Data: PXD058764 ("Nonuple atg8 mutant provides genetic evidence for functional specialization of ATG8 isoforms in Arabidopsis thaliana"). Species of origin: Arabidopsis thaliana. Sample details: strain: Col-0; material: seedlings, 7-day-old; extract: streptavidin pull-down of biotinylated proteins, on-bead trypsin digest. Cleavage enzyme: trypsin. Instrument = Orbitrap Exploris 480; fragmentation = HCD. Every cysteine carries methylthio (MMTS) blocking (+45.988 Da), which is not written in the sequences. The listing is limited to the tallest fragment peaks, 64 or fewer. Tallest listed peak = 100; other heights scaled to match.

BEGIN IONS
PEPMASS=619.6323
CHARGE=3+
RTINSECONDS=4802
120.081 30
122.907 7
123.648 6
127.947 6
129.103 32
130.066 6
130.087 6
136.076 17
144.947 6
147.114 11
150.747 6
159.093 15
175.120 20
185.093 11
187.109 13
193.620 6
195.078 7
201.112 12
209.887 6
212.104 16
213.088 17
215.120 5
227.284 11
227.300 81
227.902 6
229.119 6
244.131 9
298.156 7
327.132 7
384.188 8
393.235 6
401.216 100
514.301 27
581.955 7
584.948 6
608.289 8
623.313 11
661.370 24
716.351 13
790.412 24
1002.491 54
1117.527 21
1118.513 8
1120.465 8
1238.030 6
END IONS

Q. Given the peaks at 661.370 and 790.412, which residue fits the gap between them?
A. A difference of 129.042 is observed; it matches glutamate (E), residue mass 129.043.

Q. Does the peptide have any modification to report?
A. None to report.

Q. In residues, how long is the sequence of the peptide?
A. Peptide length = 15 residues.

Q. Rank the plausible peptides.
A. NPDVWKDPDEFIPER [99%]

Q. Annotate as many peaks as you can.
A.
120.081  immonium F
159.093  immonium W
175.120  y1
185.093  internal PD-CO
195.078  b2-NH3
201.112  y3²⁺
212.104  b2
213.088  internal PD
244.131  internal KD
327.132  b3
384.188  y3-NH3
401.216  y3
514.301  y4
623.313  y10²⁺
661.370  y5
716.351  y11²⁺
790.412  y6
1002.491  y8
1117.527  y9

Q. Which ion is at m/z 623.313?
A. Peak at m/z 623.313, assigned y10²⁺: the last 10 residues (KDPDEFIPER), charge 2+.